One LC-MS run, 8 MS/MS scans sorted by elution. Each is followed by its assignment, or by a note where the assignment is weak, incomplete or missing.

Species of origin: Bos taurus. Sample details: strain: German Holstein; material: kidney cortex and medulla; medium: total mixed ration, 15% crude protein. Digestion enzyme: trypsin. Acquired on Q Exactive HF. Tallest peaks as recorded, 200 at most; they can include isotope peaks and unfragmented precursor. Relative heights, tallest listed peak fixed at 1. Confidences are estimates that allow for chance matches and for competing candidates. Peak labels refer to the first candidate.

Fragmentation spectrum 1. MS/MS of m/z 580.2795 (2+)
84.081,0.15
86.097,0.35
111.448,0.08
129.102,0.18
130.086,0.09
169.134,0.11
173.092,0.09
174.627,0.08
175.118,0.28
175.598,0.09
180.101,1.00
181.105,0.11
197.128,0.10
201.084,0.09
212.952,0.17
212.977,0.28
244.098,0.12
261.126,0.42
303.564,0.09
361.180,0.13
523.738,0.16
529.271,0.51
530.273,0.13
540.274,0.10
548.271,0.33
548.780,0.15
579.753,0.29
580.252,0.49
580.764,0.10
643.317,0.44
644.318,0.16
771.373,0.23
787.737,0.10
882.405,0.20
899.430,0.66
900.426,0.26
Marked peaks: 899.430 y8 | 529.271 y5 | 643.317 y6 | 261.126 b2 | 86.097 L/I immonium | 175.118 y1 | 900.426 y8 iso1 | 771.373 y7 | 882.405 y8-NH3 | 523.738 y9(2+) | 644.318 y6 iso1 | 361.180 y3 | 530.273 y5 iso1 | 197.128 b2-CH4SO
Putative peptide: LM(ox)QQNPAGER
Est. probability: 99%
Molecular formula: C46H78N16O17S
Explained intensity: 48%
From protein: Arginyl-tRNA--protein transferase 1 (ATE1, A0AAA9SIF0)
Residues: 220-229

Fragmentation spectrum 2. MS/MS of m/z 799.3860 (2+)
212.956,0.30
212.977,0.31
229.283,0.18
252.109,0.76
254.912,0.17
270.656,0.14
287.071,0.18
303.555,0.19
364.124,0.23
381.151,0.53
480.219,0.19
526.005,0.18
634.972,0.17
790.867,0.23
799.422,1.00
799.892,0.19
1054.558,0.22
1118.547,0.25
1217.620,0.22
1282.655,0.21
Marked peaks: 252.109 b2 | 381.151 b3 | 1118.547 y9 | 364.124 b3-NH3 | 790.867 prec-NH3(2+) | 1054.558 y9-CH4SO | 1217.620 y10 | 1282.655 y11-CH4SO | 480.219 b4
Putative peptide: NHEVTEQPM(ox)VLER
Est. probability: 90%
Molecular formula: C66H108N20O24S
Explained intensity: 48%
From protein: Sulfatase N-terminal domain-containing protein (LOC516494, A0ABI0NMJ8)
Residues: 261-273

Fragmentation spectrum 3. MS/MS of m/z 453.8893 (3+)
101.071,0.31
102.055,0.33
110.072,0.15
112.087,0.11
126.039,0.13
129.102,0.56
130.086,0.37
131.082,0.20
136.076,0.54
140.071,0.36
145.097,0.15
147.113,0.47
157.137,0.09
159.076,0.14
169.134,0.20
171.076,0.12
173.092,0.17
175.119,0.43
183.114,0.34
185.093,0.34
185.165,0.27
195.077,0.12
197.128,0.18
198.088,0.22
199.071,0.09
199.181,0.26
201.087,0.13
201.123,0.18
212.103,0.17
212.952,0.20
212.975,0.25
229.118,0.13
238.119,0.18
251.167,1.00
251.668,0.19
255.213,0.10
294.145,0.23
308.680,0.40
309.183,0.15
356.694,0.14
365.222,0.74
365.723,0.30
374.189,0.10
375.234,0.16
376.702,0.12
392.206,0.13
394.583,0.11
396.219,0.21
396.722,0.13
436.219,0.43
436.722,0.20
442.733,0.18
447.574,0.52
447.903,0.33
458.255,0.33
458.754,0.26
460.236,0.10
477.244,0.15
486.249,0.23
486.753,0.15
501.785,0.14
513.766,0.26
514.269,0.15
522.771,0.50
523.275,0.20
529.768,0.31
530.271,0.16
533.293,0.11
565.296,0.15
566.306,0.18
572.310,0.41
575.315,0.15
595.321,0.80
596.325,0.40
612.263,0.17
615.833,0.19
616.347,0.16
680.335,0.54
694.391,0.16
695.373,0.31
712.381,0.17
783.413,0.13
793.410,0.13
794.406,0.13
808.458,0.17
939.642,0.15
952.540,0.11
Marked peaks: 129.102 y1-H2O | 147.113 y1 | 130.086 y1-NH3 | 102.055 a1 | 529.768 y9(2+) | 486.249 y8(2+) | 442.733 y7(2+) | 712.381 y5 | 530.271 y9(2+) iso1 | 575.315 y4 | 477.244 y8-H2O(2+) | 110.072 H immonium | 486.753 y8(2+) iso1 | 565.296 y10(2+) | 356.694 y5(2+) | 392.206 y6(2+) | 783.413 y6
Putative peptide: ETASSTAHLWEK
Est. probability: 99%
Molecular formula: C59H90N16O21
Explained intensity: 18%
From protein: Vacuolar protein sorting 13 homolog A (VPS13A, F1MM35)
Residues: 1676-1687

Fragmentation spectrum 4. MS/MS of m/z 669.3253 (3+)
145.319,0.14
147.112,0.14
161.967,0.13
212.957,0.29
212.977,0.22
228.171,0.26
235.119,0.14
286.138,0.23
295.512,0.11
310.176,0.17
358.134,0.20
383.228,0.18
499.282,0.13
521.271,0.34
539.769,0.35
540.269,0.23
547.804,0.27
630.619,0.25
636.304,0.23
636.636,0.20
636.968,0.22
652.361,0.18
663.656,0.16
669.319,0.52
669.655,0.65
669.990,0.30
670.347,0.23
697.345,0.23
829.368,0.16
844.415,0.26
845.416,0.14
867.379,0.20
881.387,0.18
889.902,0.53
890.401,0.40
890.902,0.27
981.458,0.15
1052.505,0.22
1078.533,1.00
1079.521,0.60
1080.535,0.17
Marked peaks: 1078.533 y9 | 889.902 y15(2+) | 890.401 y15(2+) iso1 | 539.769 y9(2+) | 890.902 y15(2+) iso2 | 228.171 b2 | 844.415 y7 | 540.269 y9(2+) iso1 | 697.345 y6 | 636.304 y16(3+) | 636.968 y16(3+) iso2 | 358.134 int NDQ | 636.636 y16(3+) iso1 | 881.387 y15-NH3(2+) | 310.176 y2 | 663.656 prec-NH3(3+) | 829.368 b7 | 147.112 y1 | 845.416 y7 iso1 | 235.119 int PH
Putative peptide: VKDENDQVPHFSQATYK
Est. probability: 90%
Molecular formula: C88H132N24O30
Explained intensity: 50%
From protein: Cadherin-16 (CDH16, Q5E9G7)
Residues: 116-132

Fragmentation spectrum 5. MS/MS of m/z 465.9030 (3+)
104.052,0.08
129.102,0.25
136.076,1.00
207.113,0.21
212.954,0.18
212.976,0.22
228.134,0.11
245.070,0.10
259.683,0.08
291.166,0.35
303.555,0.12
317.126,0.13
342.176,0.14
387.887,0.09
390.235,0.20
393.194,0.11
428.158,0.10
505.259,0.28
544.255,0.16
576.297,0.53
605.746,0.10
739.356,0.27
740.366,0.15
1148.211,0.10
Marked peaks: 136.076 Y immonium | 576.297 y6 | 291.166 y3 | 505.259 y5 | 739.356 y7 | 129.102 y1-H2O | 390.235 y4 | 544.255 b5 | 740.366 y7 iso1 | 342.176 b3 | 317.126 int NMA | 228.134 b2 | 104.052 M immonium
Putative peptide: VQNMALYADVSGK
Est. probability: 99%
Molecular formula: C60H98N16O20S
Explained intensity: 72%
From protein: Translocon-associated protein subunit delta (SSR4, Q2TBX5)
Residues: 60-72

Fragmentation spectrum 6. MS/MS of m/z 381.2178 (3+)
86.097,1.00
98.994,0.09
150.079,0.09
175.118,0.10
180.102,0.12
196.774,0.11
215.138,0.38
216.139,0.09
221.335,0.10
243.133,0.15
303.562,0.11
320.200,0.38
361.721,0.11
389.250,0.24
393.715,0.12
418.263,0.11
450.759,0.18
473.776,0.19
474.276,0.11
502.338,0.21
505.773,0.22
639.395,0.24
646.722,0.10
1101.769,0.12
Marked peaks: 86.097 L/I immonium | 320.200 y5(2+) | 215.138 a2 | 639.395 y5 | 389.250 y3 | 505.773 y8-H2O(2+) | 502.338 y4 | 243.133 b2 | 393.715 y6(2+) | 361.721 y6-CH4SO(2+) | 175.118 y1
Putative peptide: LELM(ox)HILTR
Est. probability: 99%
Molecular formula: C50H88N14O14S
Explained intensity: 67%
From protein: Caspase-3 (CASP3, Q08DY9)
Residues: 230-238

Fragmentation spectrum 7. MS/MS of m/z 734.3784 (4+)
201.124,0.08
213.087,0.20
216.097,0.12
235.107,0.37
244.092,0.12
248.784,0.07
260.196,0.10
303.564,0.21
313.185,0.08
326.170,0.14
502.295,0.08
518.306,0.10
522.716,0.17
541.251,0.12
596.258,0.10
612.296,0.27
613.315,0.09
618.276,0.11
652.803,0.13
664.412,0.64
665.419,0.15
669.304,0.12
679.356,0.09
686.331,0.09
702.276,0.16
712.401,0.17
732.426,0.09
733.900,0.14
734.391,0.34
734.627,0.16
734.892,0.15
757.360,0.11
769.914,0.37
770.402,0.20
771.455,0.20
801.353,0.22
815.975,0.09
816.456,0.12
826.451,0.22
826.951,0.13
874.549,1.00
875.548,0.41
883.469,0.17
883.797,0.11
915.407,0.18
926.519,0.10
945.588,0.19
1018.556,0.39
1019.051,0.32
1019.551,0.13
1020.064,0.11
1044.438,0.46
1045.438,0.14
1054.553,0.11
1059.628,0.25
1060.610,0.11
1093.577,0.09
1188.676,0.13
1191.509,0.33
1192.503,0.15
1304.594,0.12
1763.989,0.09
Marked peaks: 874.549 y8 | 664.412 y6 | 1044.438 b9 | 875.548 y8 iso1 | 235.107 a2 | 1191.509 b10 | 1059.628 y10 | 801.353 b7 | 945.588 y9 | 915.407 b8 | 522.716 b9(2+) | 702.276 b6 | 665.419 y6 iso1 | 1192.503 b10 iso1 | 1045.438 b9 iso1 | 652.803 b11(2+) | 1304.594 b11 | 244.092 int NE | 216.097 int NE-CO | 518.306 int PLGHI | 596.258 b10(2+) | 260.196 y2 | 313.185 int LAQ
Putative peptide: DFSSHQVNEFLAQMLQNAPLPLGHIK
Est. probability: 90%
Molecular formula: C132H204N36O38S
Explained intensity: 49%
From protein: Leukotriene A-4 hydrolase (LTA4H, Q3SZH7)
Residues: 494-519

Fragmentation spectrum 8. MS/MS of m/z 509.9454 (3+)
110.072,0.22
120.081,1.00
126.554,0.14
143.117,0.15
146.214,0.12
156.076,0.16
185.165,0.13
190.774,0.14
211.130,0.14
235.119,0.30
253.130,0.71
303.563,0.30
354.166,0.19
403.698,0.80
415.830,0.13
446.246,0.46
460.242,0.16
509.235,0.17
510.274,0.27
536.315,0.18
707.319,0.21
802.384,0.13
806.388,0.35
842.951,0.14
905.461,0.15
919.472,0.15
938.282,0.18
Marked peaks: 120.081 F immonium | 403.698 y7(2+) | 806.388 y7 | 110.072 H immonium | 460.242 y8(2+) | 156.076 y1 | 919.472 y8
Putative peptide: RQQVPIFPPATHH
Est. probability: 75%